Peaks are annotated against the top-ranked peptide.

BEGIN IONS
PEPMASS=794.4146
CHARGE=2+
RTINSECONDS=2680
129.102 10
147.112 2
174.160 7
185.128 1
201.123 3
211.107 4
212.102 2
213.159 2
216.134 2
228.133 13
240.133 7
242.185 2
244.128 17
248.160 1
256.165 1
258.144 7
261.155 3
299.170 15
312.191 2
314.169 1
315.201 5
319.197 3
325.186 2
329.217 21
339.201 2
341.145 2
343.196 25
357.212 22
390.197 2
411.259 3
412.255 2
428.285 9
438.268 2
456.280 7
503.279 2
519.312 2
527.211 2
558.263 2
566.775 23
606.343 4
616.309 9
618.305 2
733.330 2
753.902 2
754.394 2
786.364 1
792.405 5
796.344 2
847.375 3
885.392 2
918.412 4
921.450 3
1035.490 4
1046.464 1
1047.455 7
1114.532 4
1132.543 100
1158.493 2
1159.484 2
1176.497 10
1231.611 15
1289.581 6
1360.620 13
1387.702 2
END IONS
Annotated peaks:
1132.543 → y11
343.196 → internal SGVV
566.775 → y11^2
357.212 → b4
329.217 → a4
244.128 → internal SGV
1231.611 → y12
129.102 → y1-H2O
616.309 → y12^2
428.285 → a5
456.280 → b5
258.144 → b3
240.133 → b3-H2O
792.405 → y8
1035.490 → y10
1114.532 → y11-H2O
606.343 → y6
201.123 → b2
921.450 → y9
319.197 → y3
341.145 → internal PNE
527.211 → internal PNEGE
438.268 → b5-H2O
339.201 → b4-H2O
147.112 → y1
558.263 → y11-NH3^2
1387.702 → y14
519.312 → y5
212.102 → internal PN
256.165 → internal GVV
248.160 → y2
185.128 → internal IA
Best hit: ISGVVPNEGESSIATK (99%)
Precursor mass error: -0.3 ppm; Matched intensity: 72%; From protein: Heat shock protein homolog SSE1 (MSI3, Q96VB9); Residues: 465-480; Species: Candida albicans

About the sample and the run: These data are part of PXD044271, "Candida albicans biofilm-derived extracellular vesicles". The sample was taken from Candida albicans. Sample conditions: strain: SC5314; material: biofilm-derived extracellular vesicles; medium: RPMI 1640 with HEPES; time: 48 h biofilm growth. The protease used was trypsin. MS/MS acquired on Q Exactive HF.